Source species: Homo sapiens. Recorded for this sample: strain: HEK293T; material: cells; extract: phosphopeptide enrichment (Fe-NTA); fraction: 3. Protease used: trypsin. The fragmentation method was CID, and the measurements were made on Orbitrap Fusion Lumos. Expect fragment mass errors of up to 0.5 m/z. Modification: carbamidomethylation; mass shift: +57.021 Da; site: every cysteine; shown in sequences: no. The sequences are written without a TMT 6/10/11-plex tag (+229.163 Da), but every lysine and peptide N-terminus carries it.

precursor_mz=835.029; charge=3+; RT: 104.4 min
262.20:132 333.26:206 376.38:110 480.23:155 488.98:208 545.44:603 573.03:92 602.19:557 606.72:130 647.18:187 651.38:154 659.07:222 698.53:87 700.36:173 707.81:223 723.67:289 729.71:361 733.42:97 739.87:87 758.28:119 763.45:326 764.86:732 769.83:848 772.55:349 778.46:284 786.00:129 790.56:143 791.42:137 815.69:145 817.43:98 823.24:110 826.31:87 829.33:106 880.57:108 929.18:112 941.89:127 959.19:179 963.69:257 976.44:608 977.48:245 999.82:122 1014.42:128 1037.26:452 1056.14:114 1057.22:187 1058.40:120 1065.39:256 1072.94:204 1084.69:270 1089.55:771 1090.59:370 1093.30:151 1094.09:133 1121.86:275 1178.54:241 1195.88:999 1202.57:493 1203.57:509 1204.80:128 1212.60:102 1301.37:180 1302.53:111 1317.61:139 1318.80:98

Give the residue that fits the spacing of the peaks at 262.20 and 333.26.
The spacing of 71.06 matches alanine (A), whose residue mass is 71.04.

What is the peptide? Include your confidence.
LIEDEFIIDES[+79.9663]DQS[+79.9663]FASR 98%

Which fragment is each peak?
* 1089.55 = b7
* 976.44 = b6
* 1202.57 = b8
* 1037.26 = b15-H3PO4^2+
* 1090.59 = b7 isotope
* 1121.86 = b16^2+
* 963.69 = b14-H3PO4^2+
* 977.48 = b6 isotope
* 707.81 = y11^2+
* 333.26 = y3
* 647.18 = y5
* 1057.22 = y8
* 1301.37 = y10
* 700.36 = b4
* 480.23 = y4
* 651.38 = y10^2+
* 1317.61 = b9
* 262.20 = y2
* 1058.40 = y8 isotope
* 758.28 = b11-H3PO4^2+ or y6-NH3
* 929.18 = b13^2+
* 1302.53 = y10 isotope
* 1318.80 = b9 isotope